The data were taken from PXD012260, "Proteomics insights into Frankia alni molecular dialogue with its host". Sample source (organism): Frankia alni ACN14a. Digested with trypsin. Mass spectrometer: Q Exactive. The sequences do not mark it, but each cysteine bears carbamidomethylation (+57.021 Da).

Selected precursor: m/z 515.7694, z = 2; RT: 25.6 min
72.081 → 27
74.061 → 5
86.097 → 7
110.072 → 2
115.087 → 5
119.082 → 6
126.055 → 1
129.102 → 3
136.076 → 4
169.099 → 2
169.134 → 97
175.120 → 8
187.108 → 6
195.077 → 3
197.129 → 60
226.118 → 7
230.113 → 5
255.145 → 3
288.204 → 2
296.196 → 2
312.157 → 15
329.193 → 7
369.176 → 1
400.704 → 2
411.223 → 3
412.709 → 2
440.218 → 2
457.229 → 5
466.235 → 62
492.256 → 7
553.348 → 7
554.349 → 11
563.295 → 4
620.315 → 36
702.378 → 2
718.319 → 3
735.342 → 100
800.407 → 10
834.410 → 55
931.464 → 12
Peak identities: 72.081 = immonium V, 136.076 = immonium Y, 169.134 = a2, 175.120 = y1, 197.129 = b2, 255.145 = y2-NH3, 296.196 = b3, 312.157 = int(PVD), 329.193 = y3, 369.176 = int(PVDG), 411.223 = b4, 440.218 = int(PVDGA), 457.229 = y9-H2O^2, 466.235 = y9^2, 492.256 = y4, 563.295 = y5, 620.315 = y6, 718.319 = y7-NH3, 735.342 = y7, 834.410 = y8, 931.464 = y9
Candidate: VPVDGAYGPR
Match confidence: 0.99
Mass error: -0.1 ppm
Matched intensity: 85%
Cleavages seen: 8 of 9
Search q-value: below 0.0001
Protein match: N-acetylmuramoyl-L-alanine amidase (Cell wall hydrolase) (Autolysin) (FRAAL2794, Q0RM14)
Position in protein: 12-21
Precursor neutral mass: 1029.524 Da